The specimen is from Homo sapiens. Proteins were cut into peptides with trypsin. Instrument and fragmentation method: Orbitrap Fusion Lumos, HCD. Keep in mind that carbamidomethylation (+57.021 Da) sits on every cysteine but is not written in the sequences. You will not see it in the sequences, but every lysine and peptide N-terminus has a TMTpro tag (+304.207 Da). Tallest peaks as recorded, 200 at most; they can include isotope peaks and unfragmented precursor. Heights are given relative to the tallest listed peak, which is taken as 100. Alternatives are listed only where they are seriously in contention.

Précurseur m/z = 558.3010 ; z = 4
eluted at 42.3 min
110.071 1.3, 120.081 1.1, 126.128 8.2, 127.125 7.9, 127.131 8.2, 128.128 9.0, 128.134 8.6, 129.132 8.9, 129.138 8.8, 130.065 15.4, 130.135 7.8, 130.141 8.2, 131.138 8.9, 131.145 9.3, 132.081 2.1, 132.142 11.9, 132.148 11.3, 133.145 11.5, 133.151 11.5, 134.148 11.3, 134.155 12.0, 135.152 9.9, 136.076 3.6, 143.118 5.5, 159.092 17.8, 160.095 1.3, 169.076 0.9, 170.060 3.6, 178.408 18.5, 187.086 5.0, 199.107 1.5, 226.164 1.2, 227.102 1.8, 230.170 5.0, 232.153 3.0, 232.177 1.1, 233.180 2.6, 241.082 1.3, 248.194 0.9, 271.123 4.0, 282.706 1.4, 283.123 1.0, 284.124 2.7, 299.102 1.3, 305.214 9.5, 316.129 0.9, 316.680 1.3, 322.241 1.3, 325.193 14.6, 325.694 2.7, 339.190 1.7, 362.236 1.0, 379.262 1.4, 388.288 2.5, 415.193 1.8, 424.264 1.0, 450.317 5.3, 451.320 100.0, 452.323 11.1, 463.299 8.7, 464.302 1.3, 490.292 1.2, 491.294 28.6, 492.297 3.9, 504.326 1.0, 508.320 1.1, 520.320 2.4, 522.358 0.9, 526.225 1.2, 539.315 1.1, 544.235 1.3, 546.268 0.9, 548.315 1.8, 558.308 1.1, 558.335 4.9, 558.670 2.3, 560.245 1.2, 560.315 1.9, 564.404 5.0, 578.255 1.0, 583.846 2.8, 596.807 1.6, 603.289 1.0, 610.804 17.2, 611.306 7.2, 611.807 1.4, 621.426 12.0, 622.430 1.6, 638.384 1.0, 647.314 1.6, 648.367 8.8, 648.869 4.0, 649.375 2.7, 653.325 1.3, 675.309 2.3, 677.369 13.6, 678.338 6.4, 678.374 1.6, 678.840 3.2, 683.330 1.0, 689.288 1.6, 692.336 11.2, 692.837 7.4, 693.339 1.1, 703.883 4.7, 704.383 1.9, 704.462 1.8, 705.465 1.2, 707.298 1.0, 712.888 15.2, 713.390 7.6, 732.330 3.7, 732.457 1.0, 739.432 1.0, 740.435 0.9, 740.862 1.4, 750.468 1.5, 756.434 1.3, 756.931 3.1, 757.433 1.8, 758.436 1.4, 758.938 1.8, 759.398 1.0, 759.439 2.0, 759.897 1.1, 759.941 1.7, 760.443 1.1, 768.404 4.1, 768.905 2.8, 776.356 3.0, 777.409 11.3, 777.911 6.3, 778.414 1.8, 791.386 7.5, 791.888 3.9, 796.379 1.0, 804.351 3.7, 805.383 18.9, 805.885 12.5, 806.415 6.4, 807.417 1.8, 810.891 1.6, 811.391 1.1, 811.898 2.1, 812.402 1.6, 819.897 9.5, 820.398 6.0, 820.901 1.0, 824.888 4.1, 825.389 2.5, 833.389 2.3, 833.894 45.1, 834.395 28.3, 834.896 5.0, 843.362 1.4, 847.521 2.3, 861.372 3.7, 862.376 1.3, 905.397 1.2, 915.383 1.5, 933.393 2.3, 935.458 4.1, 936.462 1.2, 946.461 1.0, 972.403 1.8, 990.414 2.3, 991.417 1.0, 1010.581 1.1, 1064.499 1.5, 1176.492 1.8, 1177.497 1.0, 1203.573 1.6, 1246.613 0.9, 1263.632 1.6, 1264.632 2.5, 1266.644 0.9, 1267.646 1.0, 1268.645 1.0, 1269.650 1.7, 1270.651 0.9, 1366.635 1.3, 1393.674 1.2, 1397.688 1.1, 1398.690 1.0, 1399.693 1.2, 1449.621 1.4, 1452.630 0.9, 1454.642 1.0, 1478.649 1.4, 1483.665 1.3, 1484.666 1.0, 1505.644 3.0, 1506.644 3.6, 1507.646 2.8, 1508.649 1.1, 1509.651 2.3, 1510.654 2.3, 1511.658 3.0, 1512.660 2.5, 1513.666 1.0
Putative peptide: WWEEERYPEGIK
Conf.: confident, 99%
Elemental formula: C92[13C]14H154N20[15N]4O28
Monoisotopic mass: 2229.1715 Da
Error: +1.5 ppm
Matched intensity: 71%
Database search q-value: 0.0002
From protein: DNA topoisomerase 1 (TOP1, P11387)
Protein positions: 205-216
Protein's organism: Homo sapiens
Precursor neutral mass: 2229.175 Da
Identified fragments:
126.128	reporter ion
127.125	reporter ion
127.131	reporter ion
128.128	reporter ion
128.134	reporter ion
129.132	reporter ion
129.138	reporter ion
130.135	reporter ion
130.141	reporter ion
131.138	reporter ion
131.145	reporter ion
132.142	reporter ion
132.148	reporter ion
133.145	reporter ion
133.151	reporter ion
134.148	reporter ion
134.155	reporter ion
135.152	reporter ion
136.076	Y immonium
159.092	W immonium
160.095	W immonium M+1
199.107	internal PE-CO
226.164	y(1)²⁺
227.102	internal PE
282.706	y(2)²⁺
284.124	internal PEG
305.214	intact tag
316.129	internal WE
415.193	internal EER
424.264	y(5)²⁺
451.320	y(1)
452.323	y(1) M+1
463.299	a(1)
464.302	a(1) M+1
491.294	b(1)
492.297	b(1) M+1
544.235	internal EEER
546.268	internal ERYP
564.404	y(2)
578.255	internal EERY
583.846	y(7)²⁺
610.804	b(6)²⁺
611.306	b(6)²⁺ M+1
611.807	b(6)²⁺ M+2
621.426	y(3)
622.430	y(3) M+1
648.367	y(8)²⁺
648.869	y(8)²⁺ M+1
649.375	y(8)²⁺ M+2
677.369	b(2)
678.374	b(2) M+1
683.330	b(7)-H2O²⁺
692.336	b(7)²⁺
692.837	b(7)²⁺ M+1
693.339	b(7)²⁺ M+2
703.883	y(9)-H2O²⁺
704.383	y(9)-H2O²⁺ M+1
712.888	y(9)²⁺
713.390	y(9)²⁺ M+1
732.457	y(4)-H2O
740.862	b(8)²⁺
750.468	y(4)
768.404	y(10)-H2O²⁺
768.905	y(10)-H2O²⁺ M+1
777.409	y(10)²⁺
777.911	y(10)²⁺ M+1
778.414	y(10)²⁺ M+2
796.379	b(9)-H2O²⁺
805.383	b(9)²⁺
805.885	b(9)²⁺ M+1
806.415	b(3)
807.417	b(3) M+1
824.888	b(10)-H2O²⁺
825.389	b(10)-H2O²⁺ M+1
833.894	b(10)²⁺
834.395	b(10)²⁺ M+1
834.896	b(10)²⁺ M+2
847.521	y(5)
935.458	b(4)
936.462	b(4) M+1
1010.581	y(6)
1064.499	b(5)
1203.573	b(6)-NH3
1366.635	b(7)-NH3